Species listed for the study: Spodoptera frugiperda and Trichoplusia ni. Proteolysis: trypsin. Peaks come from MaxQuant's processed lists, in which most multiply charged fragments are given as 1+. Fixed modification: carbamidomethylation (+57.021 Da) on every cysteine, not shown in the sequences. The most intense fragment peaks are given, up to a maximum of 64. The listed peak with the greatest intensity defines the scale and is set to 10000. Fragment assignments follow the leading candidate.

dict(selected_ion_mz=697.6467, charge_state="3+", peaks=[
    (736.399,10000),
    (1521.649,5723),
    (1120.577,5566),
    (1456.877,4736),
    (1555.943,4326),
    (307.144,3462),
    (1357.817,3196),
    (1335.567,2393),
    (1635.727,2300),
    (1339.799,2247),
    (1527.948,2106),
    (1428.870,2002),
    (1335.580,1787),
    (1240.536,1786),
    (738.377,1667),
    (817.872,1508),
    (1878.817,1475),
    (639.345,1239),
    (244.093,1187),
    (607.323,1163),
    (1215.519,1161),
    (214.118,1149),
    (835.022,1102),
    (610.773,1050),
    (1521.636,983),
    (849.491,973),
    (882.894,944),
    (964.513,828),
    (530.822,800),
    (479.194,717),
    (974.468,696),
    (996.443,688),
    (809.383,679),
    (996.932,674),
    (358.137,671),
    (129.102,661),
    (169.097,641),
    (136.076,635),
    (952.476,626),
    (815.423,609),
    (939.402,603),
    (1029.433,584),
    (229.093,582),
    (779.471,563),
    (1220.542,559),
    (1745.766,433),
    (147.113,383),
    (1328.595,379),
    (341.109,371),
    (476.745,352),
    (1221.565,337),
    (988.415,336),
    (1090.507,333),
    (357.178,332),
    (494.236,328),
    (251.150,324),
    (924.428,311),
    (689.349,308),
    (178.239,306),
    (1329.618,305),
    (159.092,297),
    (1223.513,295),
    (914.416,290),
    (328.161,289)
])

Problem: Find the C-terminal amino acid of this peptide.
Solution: Lysine, i.e. K.

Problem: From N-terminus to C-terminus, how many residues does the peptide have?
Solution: Its length is 17 residues.

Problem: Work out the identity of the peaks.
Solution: y(1) (147.113), y(2) (307.144), y(4) (479.194), y(8) (974.468), y(10) (1220.542), y(10)²⁺ (610.773), y(11) (1335.567), y(12) (1521.649), y(13)²⁺ (817.872), y(16)²⁺ (996.443), b(2) (214.118), b(3) (328.161), y(1)-H2O (129.102), y(14)-H2O (1745.766), NEL internal (357.178), NNE internal (358.137), imm(W) (159.092)

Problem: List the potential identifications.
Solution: VNNELWDMDRPLEGDCK
P(correct): 0.99